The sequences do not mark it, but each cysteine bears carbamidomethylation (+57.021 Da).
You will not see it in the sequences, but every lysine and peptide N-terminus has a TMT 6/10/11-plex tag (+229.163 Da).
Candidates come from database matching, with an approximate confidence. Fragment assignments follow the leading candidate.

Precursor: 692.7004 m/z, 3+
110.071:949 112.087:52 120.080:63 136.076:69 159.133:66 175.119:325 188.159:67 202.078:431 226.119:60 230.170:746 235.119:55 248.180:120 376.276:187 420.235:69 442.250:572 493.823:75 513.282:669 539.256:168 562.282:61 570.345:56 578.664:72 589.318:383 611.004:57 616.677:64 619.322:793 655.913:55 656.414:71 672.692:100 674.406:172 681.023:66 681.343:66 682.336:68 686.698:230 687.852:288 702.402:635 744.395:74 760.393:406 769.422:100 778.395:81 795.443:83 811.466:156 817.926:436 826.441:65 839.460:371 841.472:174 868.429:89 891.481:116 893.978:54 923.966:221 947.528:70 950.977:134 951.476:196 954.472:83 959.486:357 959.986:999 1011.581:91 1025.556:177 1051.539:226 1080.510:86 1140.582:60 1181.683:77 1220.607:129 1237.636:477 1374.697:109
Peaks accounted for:
110.071  Imm-H
112.087  Imm-R-NH3
120.080  Imm-F
136.076  Imm-Y
175.119  y(1)
230.170  whole tag
235.119  internal HP
420.235  b(5)++
442.250  b(2)
513.282  y(6)++
539.256  y(4)
562.282  y(7)-NH3++
570.345  internal PDK
589.318  b(3)
619.322  y(8)++
674.406  a(4)
686.698  parent-H2O+++
687.852  y(9)++
702.402  b(4)
744.395  y(10)++
769.422  b(9)++
811.466  a(5)
817.926  y(11)++
826.441  b(10)++
839.460  b(5)
1025.556  y(6)
1051.539  b(7)
1140.582  y(7)
1220.607  y(8)-NH3
1237.636  y(8)
1374.697  y(9)
Peptide matches:
1. PDFLHPDKENYSR | confident, 99%
Mods: only the fixed ones; Monoisotopic mass: 2075.0842 Da; Precursor mass error: -2.3 ppm; Matched intensity: 64%; Cleavages seen: 9 of 12; Observed mass: 2075.079 Da; Stretches of unproven order: P1-D2, K8-E9, Y11-S12

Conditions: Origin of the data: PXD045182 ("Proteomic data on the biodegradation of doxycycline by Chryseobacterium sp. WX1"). The biological source of the sample is Chryseobacterium sp. P567. Cleaved with trypsin. Acquisition details: instrument Orbitrap Exploris 480, fragmentation HCD.